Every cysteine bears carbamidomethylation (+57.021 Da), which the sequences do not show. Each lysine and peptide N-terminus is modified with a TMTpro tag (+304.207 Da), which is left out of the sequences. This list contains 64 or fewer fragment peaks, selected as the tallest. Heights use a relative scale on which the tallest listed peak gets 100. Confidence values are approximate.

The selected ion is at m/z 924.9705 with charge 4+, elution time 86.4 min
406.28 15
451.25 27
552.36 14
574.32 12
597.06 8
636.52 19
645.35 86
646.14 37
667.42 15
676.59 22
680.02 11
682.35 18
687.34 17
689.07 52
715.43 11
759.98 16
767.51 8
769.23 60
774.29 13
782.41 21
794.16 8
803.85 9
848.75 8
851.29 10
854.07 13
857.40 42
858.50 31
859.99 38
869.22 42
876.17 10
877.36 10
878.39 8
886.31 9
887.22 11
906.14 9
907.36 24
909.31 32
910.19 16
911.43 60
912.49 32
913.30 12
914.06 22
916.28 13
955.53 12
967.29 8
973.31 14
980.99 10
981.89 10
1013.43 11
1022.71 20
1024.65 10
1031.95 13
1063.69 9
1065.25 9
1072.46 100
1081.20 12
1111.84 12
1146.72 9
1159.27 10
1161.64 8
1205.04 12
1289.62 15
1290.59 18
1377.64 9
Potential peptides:
1. TPALST(+79.97)PPLDVQNLETVCSPPAIEDDTK (0.70)
2. TPALS(+79.97)TPPLDVQNLETVCSPPAIEDDTK (0.25)
Neutral mass: 3695.853 Da
Explained peaks (best match): 451.25 [y1]; 552.36 [y2]; 667.42 [y3]; 782.41 [y4]; 911.43 [y5]; 1024.65 [y6]; 1289.62 [y9]; 645.35 [y9^2]; 689.07 [y10^2]; 869.22 [y13^2]; 406.28 [b1]; 574.32 [b3]; 687.34 [b4]; 955.53 [b6]; 1377.64 [b10]; 859.99 [b13^2]; 1081.20 [b17^2]; 1205.04 [b19^2]; 857.40 [b6-H3PO4]; 1022.71 [b16-H2O^2]; 980.99 [b15^2 or y15-H2O^2]; 1031.95 [b16^2 or b17-H3PO4^2]; 912.49 [y5 iso1]

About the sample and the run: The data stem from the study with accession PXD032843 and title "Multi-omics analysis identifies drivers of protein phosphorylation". The sample comes from Mus musculus. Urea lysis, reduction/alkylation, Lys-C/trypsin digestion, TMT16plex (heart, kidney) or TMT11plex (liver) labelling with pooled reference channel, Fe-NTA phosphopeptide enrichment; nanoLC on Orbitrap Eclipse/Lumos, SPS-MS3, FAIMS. Recorded for this sample: strain: Collaborative Cross strains (mixed in multiplex); material: kidney; treatment: fasted 6 hours; extract: Fe-NTA phosphopeptide enrichment; multiplexed samples: male and female mice of 58 Collaborative Cross strains plus pooled reference. Enzymatic digestion was performed using Lys-C. Note that fragmentation was by CID. Low-resolution MS/MS; allow 0.5 m/z on fragment masses.